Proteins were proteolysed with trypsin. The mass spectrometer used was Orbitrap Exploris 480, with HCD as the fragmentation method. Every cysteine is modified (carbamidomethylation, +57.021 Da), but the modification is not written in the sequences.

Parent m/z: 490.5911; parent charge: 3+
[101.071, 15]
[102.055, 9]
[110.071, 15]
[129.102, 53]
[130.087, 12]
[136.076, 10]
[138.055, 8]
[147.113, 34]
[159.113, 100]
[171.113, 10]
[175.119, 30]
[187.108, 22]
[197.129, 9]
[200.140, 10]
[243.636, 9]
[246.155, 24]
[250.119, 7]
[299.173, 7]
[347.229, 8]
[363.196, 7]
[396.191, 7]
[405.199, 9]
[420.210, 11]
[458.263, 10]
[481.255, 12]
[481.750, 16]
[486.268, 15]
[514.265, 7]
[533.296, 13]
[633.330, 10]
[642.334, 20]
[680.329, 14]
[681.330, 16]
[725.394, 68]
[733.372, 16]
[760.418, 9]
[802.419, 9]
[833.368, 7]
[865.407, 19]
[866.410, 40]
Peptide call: SVETEAKPAAPVDR
Est. probability: 65%
Close rivals: other (35%)
Measured neutral mass: 1468.751 Da
What each peak is:
ion	m/z
imm. E	102.055
a2	159.113
y1	175.119
b2	187.108
y4^2	243.636
y7^2	363.196
y4	486.268
y12-H2O^2	633.330
y12^2	642.334
y7	725.394